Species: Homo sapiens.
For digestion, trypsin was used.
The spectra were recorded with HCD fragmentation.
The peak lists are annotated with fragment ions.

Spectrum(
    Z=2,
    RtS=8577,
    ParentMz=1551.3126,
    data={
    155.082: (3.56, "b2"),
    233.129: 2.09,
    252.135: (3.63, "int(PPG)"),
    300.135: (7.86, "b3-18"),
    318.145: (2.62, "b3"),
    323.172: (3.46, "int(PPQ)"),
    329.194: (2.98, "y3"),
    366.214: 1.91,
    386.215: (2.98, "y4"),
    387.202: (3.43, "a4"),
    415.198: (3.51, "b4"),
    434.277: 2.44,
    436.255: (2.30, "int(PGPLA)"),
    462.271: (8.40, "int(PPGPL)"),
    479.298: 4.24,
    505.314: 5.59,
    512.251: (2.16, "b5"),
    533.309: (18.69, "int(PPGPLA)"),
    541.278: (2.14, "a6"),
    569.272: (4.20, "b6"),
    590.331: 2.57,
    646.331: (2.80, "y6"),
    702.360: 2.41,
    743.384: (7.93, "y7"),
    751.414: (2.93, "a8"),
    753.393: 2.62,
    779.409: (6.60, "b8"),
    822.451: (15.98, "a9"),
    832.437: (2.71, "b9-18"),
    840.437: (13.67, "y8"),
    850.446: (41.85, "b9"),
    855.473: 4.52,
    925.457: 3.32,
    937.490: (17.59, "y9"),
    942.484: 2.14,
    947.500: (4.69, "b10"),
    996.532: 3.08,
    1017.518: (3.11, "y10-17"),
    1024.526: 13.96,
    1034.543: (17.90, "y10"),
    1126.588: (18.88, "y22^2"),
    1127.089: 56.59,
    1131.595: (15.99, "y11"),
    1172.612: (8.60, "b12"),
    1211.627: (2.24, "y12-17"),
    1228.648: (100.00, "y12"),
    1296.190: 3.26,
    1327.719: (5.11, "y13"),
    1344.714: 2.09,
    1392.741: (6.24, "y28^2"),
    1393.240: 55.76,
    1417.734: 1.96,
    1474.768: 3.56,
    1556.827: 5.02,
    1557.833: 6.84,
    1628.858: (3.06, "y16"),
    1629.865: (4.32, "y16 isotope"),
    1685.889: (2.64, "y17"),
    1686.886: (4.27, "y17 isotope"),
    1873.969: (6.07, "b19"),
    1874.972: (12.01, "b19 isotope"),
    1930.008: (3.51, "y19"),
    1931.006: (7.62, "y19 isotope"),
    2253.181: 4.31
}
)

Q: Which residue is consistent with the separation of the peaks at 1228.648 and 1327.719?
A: A residue mass of 99.068, that of valine (V), matches the observed gap of 99.071.

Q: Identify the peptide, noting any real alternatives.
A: GPYPPGPLAPPQPFGPGFVPPPPPPPYGPGR (prob. 99%)